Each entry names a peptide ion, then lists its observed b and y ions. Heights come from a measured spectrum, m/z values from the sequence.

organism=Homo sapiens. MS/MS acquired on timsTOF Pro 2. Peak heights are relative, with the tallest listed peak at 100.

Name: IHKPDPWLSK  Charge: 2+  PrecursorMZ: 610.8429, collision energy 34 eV
```
251.150 / 28% b2
347.229 / 50% y3
379.245 / 82% b3
591.325 / 47% b5
630.361 / 100% y5
745.388 / 33% y6
842.441 / 44% y7
874.457 / 5% b7
970.536 / 41% y8
987.541 / 37% b8
1074.573 / 39% b9
```

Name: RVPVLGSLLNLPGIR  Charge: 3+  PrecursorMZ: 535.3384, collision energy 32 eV
```
311.705 / 62% b6²⁺
442.277 / 100% y4
452.298 / 46% b4
520.317 / 40% y10²⁺
555.361 / 60% y5
565.382 / 53% b5
622.404 / 57% b6
626.393 / 40% y12²⁺
669.404 / 54% y6
674.919 / 45% y13²⁺
709.436 / 49% b7
782.488 / 68% y7
822.520 / 32% b8
895.572 / 29% y8
935.604 / 65% b9
982.604 / 41% y9
1039.626 / 33% y10
1049.647 / 43% b10
1162.731 / 27% b11
```

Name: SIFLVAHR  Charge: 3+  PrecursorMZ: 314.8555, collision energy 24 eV
```
241.645 / 7% y4²⁺
383.215 / 39% y3
482.283 / 100% y4
595.367 / 68% y5
742.436 / 39% y6
```

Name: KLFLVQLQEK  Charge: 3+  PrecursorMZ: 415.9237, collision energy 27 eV
```
242.186 / 28% b2
276.155 / 33% y2
323.182 / 68% y5²⁺
389.255 / 44% b3
404.214 / 59% y3
502.339 / 100% b4
517.298 / 73% y4
601.407 / 49% b5
645.357 / 78% y5
729.466 / 48% b6
744.425 / 49% y6
```

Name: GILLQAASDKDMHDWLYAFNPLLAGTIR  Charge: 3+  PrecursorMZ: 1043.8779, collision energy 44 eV
```
284.197 / 40% b3
288.203 / 62% y2
389.251 / 34% y3
397.281 / 42% b4
446.272 / 58% y4
517.309 / 39% y5
596.377 / 47% b6
630.393 / 50% y6
667.414 / 6% b7
668.375 / 100% y12²⁺
724.917 / 63% y13²⁺
743.477 / 18% y7
748.364 / 33% b14²⁺
840.530 / 35% y8
841.404 / 65% b15²⁺
875.470 / 60% y15²⁺
897.946 / 53% b16²⁺
954.573 / 29% y9
979.477 / 57% b17²⁺
1014.996 / 35% b18²⁺
1067.033 / 50% y18²⁺
1088.530 / 55% b19²⁺
1101.641 / 42% y10
1112.595 / 36% b11
1145.552 / 58% b20²⁺
1172.679 / 33% y11
1250.620 / 31% b22²⁺
1267.628 / 49% y22²⁺
1303.147 / 12% y23²⁺
1307.162 / 29% b23²⁺
1335.742 / 81% y12
1367.176 / 36% y24²⁺
```

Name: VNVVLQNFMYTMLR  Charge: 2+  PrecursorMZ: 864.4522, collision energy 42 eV
```
288.203 / 9% y2
313.187 / 97% b3
412.255 / 60% b4
520.291 / 81% y4
653.398 / 100% b6
683.354 / 28% y5
814.395 / 73% y6
961.463 / 61% y7
1075.506 / 57% y8
1203.565 / 59% y9
1316.649 / 57% y10
1415.717 / 50% y11
```

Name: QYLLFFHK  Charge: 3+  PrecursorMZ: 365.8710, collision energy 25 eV
```
284.172 / 58% y2
289.658 / 11% y4²⁺
292.129 / 50% b2
346.200 / 100% y5²⁺
405.213 / 62% b3
431.240 / 91% y3
475.250 / 79% b7²⁺
578.309 / 92% y4
691.393 / 71% y5
804.477 / 34% y6
949.493 / 5% b7
```

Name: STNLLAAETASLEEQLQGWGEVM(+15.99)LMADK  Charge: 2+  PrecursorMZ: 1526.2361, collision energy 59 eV
```
464.217 / 87% y4
724.337 / 75% y6
823.405 / 100% y7
901.463 / 25% b9
1252.570 / 72% y11
```

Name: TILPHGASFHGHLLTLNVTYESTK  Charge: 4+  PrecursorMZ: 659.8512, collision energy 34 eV
```
328.223 / 41% b3
335.193 / 42% y3
464.235 / 17% y4
578.298 / 62% y10²⁺
627.298 / 67% y5
628.320 / 52% b12²⁺
684.862 / 67% b13²⁺
690.393 / 53% b7
728.346 / 88% y6
741.404 / 65% b14²⁺
788.422 / 50% y14²⁺
791.928 / 68% b15²⁺
827.415 / 39% y7
905.492 / 100% b17²⁺
924.494 / 33% b9
941.457 / 57% y8
955.026 / 55% b18²⁺
1005.550 / 35% b19²⁺
1009.521 / 54% y18²⁺
1054.542 / 32% y9
1061.553 / 29% b10
```

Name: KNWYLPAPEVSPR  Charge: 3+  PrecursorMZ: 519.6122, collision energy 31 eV
```
272.172 / 41% y2
342.687 / 46% y6²⁺
359.204 / 30% y3
429.224 / 51% b3
458.272 / 35% y4
550.282 / 40% b9²⁺
587.315 / 67% y5
592.288 / 36% b4
684.367 / 100% y6
705.372 / 53% b5
755.405 / 30% y7
802.425 / 32% b6
852.457 / 41% y8
873.462 / 22% b7
```